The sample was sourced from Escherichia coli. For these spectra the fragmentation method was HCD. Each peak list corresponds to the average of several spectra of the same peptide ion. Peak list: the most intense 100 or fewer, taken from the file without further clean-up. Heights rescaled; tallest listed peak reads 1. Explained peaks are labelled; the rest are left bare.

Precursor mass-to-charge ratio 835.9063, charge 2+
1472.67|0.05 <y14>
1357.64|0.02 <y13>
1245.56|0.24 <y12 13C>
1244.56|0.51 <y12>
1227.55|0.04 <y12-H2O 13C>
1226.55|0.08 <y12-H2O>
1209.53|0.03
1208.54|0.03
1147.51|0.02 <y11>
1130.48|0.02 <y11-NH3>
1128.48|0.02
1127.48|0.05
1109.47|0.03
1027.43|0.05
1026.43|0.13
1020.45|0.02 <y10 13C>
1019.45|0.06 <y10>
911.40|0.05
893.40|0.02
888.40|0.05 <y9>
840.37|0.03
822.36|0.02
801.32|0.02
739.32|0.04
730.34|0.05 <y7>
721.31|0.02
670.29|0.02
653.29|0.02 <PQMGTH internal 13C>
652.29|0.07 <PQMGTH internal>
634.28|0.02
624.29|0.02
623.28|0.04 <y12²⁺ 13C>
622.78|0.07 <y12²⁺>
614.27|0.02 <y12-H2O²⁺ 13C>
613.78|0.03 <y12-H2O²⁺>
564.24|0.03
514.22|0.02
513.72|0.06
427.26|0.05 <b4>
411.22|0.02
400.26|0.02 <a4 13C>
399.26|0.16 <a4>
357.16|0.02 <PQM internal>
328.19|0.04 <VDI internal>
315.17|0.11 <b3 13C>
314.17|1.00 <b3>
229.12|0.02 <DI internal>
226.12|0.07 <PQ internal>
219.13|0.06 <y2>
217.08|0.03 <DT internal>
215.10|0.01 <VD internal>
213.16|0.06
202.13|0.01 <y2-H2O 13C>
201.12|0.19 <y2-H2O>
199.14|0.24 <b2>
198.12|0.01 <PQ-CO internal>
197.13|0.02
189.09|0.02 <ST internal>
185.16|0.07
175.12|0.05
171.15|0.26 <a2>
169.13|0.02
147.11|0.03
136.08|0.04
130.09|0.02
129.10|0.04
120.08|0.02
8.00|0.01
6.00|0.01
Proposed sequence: VVDIPQMGTHSTADTV
How sure: confident
Lower-ranked matches: none
Modified residues: none
Formula: C70H115N19O26S
Share of listed intensity explained: 78%
Backbone bonds with an ion: 8 of 15
Protein match: Hydrogenase-1 small chain (hyaA, P69739)
Position in protein: 312-327
Stretches of unproven order: G8-T9, H10-D14, T15-V16